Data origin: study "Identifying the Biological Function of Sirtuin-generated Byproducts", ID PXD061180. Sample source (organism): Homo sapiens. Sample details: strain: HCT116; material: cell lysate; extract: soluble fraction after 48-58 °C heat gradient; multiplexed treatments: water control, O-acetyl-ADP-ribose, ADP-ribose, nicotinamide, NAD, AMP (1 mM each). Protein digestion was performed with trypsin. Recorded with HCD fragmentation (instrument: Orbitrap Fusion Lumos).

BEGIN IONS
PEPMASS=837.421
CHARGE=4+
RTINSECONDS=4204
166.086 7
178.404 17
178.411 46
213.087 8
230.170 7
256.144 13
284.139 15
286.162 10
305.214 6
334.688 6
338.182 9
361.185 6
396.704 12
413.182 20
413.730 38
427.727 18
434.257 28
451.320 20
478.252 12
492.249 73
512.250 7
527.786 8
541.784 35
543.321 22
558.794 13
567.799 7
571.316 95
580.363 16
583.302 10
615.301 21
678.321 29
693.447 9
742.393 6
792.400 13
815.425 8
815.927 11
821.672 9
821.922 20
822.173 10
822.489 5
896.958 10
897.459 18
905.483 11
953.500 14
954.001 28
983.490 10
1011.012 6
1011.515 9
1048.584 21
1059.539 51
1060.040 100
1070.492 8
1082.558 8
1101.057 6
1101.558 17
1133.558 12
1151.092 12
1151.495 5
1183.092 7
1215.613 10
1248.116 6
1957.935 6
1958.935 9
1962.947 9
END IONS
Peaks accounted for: y1 +K(tmtpro) (451.32), y2 +E (580.36), y3 +I (693.45), y4 +E (822.49), y6 +PE (1048.58), y10 2+ (815.43), y11 2+ +Y (896.96), y12 2+ +L (953.50), y13 2+ +D (1011.01), y14 2+ +P (1059.54), b1 +(tmtpro)-E (434.26), b2 +H (571.32), b2 2+ (286.16), b3 2+ +P (334.69), b4 2+ +W (427.73), b5 +E (983.49), b5 2+ (492.25), b6 +V (1082.56), b6 2+ (541.78), b7 2+ +M(ox) (615.30), a2 (543.32), PD internal (213.09), PW-CO internal (256.14), PW internal (284.14), PWE internal (413.18), PWEV internal (512.25), cleaved tag (305.21), y10 2+ isotope (815.93), y11 2+ isotope (897.46), y12 2+ isotope (954.00), y13 2+ isotope (1011.52), y14 2+ isotope (1060.04)
Call: (tmtpro)-EHPWEVM(ox)PDLYFYRDPEEIEK(tmtpro), 0.99
Molecular formula: C142[13C]14H226N30[15N]4O45S; Calculated mass: 3345.6513 Da; Residues the ladder does not order: F12-D15, P16-E17